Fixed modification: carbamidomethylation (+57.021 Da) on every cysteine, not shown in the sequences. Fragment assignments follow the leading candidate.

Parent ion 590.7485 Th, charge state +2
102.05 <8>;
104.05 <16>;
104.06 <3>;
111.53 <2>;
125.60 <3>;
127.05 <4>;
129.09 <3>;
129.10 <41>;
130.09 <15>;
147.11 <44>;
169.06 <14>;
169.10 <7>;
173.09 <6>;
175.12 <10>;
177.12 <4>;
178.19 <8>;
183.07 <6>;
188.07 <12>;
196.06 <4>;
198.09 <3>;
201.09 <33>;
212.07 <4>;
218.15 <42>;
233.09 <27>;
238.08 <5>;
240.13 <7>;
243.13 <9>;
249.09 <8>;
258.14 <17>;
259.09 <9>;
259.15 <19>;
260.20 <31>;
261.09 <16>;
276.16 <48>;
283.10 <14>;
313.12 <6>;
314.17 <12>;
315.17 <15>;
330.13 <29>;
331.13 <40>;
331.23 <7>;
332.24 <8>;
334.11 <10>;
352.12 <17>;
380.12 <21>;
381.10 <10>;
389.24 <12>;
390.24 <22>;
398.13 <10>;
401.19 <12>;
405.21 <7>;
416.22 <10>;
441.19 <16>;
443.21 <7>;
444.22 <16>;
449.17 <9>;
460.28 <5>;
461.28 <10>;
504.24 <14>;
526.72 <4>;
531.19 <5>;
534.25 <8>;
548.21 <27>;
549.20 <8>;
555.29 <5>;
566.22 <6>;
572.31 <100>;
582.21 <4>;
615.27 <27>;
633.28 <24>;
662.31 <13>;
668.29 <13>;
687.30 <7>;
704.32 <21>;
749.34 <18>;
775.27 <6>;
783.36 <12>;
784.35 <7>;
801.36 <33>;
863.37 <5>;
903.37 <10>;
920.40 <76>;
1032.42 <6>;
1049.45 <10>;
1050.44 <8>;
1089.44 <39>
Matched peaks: 175.12 y1, 405.21 y3, 534.25 y4, 662.31 y5, 749.34 y6, 863.37 y7, 920.40 y8, 1049.45 y9, 261.09 b2, 903.37 y8-NH3, 1032.42 y9-NH3, 233.09 a2, 102.05 immonium E, 104.05 immonium M
Proposed peptide: MEGNSQETER
Confidence in the match: 0.99
PTMs: none
Molecular formula: C44H73N15O21S
Explained intensity: 17%
Bonds covered: 8 of 9
Residues the ladder does not order: T8-E9

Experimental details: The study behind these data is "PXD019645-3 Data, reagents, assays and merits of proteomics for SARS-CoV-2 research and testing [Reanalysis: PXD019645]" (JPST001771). Experimental condition: material: cells. The enzyme used for digestion was trypsin. What were the spectra measured on? Orbitrap Fusion Lumos.